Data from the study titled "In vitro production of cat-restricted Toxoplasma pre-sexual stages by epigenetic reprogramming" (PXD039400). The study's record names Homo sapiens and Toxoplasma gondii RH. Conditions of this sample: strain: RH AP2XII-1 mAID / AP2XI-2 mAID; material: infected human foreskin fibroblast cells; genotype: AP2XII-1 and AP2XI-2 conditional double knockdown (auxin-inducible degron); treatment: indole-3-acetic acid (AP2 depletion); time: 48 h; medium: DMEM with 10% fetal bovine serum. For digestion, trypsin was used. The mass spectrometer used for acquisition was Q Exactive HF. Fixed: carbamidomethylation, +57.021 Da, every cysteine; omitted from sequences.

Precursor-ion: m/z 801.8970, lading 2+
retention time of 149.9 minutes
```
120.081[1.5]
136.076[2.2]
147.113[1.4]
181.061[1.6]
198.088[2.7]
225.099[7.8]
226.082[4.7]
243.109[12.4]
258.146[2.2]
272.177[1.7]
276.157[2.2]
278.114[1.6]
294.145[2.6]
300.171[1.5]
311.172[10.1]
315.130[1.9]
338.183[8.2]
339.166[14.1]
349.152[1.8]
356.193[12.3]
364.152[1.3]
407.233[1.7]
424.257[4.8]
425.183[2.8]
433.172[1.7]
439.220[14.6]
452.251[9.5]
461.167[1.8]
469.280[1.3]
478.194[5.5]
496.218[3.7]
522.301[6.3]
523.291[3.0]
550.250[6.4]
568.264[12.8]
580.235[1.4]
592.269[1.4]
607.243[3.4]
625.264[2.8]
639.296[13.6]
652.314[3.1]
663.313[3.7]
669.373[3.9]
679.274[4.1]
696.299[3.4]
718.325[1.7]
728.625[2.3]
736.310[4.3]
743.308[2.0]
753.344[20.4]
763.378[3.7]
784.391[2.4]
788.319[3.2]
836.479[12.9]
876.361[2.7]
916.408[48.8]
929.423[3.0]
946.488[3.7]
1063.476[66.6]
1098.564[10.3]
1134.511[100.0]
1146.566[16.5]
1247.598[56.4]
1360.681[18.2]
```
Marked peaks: 120.081 [Imm-F] | 136.076 [Imm-Y] | 147.113 [y1] | 225.099 [b2-H2O] | 226.082 [b2-NH3] | 243.109 [b2] | 258.146 [y2-H2O] | 276.157 [y2] | 278.114 [int(YN)] | 315.130 [int(NAE)] | 338.183 [b3-H2O] | 339.166 [b3-NH3] | 349.152 [int(YNA)] | 356.193 [b3] | 364.152 [int(AEY)] | 425.183 [int(FYN)] | 439.220 [y3] | 452.251 [b4-NH3] | 469.280 [b4] | 478.194 [int(YNAE)] | 496.218 [int(AFYN)] | 522.301 [b5-H2O] | 523.291 [b5-NH3] | 550.250 [y4-H2O] | 568.264 [y4] | 639.296 [y5] | 669.373 [b6-H2O] | 736.310 [y6-NH3] | 753.344 [y6] | 916.408 [y7] | 946.488 [b8-H2O] | 1063.476 [y8] | 1134.511 [y9] | 1146.566 [b10-H2O] | 1247.598 [y10] | 1360.681 [y11]
Best candidate: QNILAFYNAEYEK (99%)
Molecular formula: C74H107N17O23
Monoisotopic mass: 1601.7726 Da
Matched intensity: 83%
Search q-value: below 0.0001
Protein match: 2-oxoglutarate dehydrogenase, mitochondrial (BN1205_103920, A0A125YTY5)
Neutral mass: 1601.779 Da
Residues whose order the peaks leave open: Q1-N2